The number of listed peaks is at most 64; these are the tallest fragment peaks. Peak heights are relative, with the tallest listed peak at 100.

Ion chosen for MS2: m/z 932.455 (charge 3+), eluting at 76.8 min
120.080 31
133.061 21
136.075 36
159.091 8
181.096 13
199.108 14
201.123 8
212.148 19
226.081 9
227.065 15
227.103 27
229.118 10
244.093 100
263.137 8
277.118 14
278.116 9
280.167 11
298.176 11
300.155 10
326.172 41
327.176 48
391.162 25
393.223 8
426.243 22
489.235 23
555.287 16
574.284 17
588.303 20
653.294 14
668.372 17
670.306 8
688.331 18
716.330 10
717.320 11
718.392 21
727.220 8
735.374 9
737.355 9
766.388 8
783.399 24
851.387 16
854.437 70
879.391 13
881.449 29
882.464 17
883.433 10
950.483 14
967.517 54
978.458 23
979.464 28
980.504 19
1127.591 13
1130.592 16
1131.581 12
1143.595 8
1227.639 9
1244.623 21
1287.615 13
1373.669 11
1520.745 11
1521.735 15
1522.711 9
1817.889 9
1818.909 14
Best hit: DQFPEVYVPTVFENYIADIEVDGK[+8.0142] [secure, 99%]
Matched intensity: 76%
Cleavages seen: 17 of 23
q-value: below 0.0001
Protein: Rho-related GTP-binding protein RhoC (RHOC, P08134)
Location: 28-51
Measured neutral mass: 2794.343 Da
Identified fragments:
120.080,immonium F
136.075,immonium Y
181.096,internal PT-H2O
199.108,internal PT
201.123,internal TV
212.148,y2+
226.081,b2-H2O+
227.065,b2-NH3+
227.103,internal PE
229.118,internal EV
244.093,b2+
263.137,internal VY
277.118,internal FE
278.116,internal NY
280.167,internal VPT-H2O
298.176,internal VPT
300.155,internal IAD
326.172,y6-NH3++
327.176,y3+
391.162,b3+
426.243,y4+
489.235,internal PEVY
555.287,y5+
574.284,internal PTVFE
588.303,internal PEVYV
668.372,y6+
688.331,a6+
716.330,b6+
783.399,y7+
854.437,y8+
879.391,b7+
950.483,y9-NH3+
967.517,y9+
978.458,b8+
979.464,b8+ isotope
1130.592,y10+
1244.623,y11+
1373.669,y12+
1520.745,y13+
1521.735,y13+ isotope
1817.889,y16+

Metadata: The sample is from Homo sapiens. The study asks how the stress granule nucleator G3BP1 partitions mRNAs and proteins under arsenite-induced oxidative stress in prostate cancer PC-3 cells. For proteomics, APEX proximity labelling compared heavy SILAC cells expressing APEX-G3BP1 with light SILAC cells expressing empty APEX vector, with or without arsenite. Biotinylated proteins were pulled down with streptavidin and the light and heavy samples were mixed per run. Recorded for this sample: strain: PC-3; material: cells; extract: streptavidin pull-down of APEX-biotinylated proteins; silac mix: light empty-vector APEX control and heavy APEX-G3BP1. The protease here was trypsin. Instrument used: Orbitrap Fusion Lumos. Fragmentation used: HCD.